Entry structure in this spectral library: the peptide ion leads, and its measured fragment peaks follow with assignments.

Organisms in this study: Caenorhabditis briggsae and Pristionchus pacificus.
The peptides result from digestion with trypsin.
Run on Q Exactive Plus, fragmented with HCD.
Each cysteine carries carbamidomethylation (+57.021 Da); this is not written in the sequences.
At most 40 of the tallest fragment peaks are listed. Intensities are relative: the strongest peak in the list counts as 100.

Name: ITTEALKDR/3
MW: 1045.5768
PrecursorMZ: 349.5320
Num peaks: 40
74.061 5 imm. T
84.045 3 imm. E-H2O
84.082 4 imm. K-NH3
86.097 100 imm. L/I
102.092 5
104.053 4
110.072 6
120.081 9
129.103 6
130.086 7
134.081 11
136.076 11
142.123 4
143.118 4
147.113 5
157.097 3
175.107 6 internal TT-CO
175.119 17 y1
185.092 7 internal TT-H2O
187.144 8 a2
196.145 4
197.129 5 b2-H2O
203.103 13 internal TT
215.139 3 b2
231.098 3 internal TE
238.124 7
301.684 4 y5 2+
312.178 6
314.134 3
357.200 5 y6-H2O 2+
366.205 6 y6 2+
416.730 17 y7 2+
436.236 5
440.731 3
458.249 4 y8-H2O 2+
467.254 32 y8 2+
476.285 4
531.326 7 y4
602.362 14 y5
731.406 12 y6
Reliability: 99%

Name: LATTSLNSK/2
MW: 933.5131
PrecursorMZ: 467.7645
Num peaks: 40
67.923 6
70.066 5
72.082 12
74.061 6 imm. T
84.045 3
84.081 9 imm. K-NH3
86.097 100 imm. L/I
110.072 4
129.102 9 y1-H2O
130.087 4 y1-NH3
136.076 9
147.113 6 y1
157.134 42 a2
175.120 3
185.129 42 b2
199.180 5
203.102 4 internal TT
210.025 7
234.145 5 y2
235.144 11
263.140 3
344.685 5
348.187 6 y3
357.692 11
393.214 4
402.217 15 y8-H2O 2+
426.245 4
437.238 7
449.754 4
458.759 11 precursor-H2O 2+
459.728 3
461.274 3 y4
548.305 13 y5
610.331 4
649.351 14 y6
674.329 9
706.297 4
750.399 41 y7
803.431 5 y8-H2O
821.438 13 y8
Reliability: 99%